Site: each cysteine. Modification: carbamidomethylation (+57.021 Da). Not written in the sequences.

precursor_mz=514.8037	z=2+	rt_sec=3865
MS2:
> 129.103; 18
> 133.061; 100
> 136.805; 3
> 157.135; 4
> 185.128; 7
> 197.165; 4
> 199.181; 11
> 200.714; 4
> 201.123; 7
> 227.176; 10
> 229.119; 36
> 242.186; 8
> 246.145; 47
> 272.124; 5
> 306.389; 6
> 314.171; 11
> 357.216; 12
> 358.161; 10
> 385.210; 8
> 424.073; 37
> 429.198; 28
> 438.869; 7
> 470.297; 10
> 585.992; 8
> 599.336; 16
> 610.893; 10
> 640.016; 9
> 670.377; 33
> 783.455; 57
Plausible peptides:
  LKDLEALLN - 0.99
Chemical formula: C46H81N11O15
Monoisotopic mass: 1027.5914 Da
Precursor error: +1.4 ppm
Explained intensity: 76%
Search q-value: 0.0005
Order taken from the database: L1-K2
Ions assigned: y1 133.061 | y2 246.145 | b2 242.186 | b3 357.216 | b4 470.297 | b5 599.336 | b6 670.377 | b7 783.455 | y2-17 229.119 | AL-28 internal 157.135 | AL internal 185.128 | LL-28 internal 199.181 | LL internal 227.176 | LEA internal 314.171 | DLE internal 358.161 | DLEA internal 429.198

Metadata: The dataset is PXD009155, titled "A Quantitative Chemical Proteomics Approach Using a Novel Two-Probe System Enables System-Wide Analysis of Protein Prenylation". Organisms in this study: Homo sapiens and Mus musculus. Peptides were generated by digestion with trypsin. The mass spectrometer used for acquisition was Q Exactive.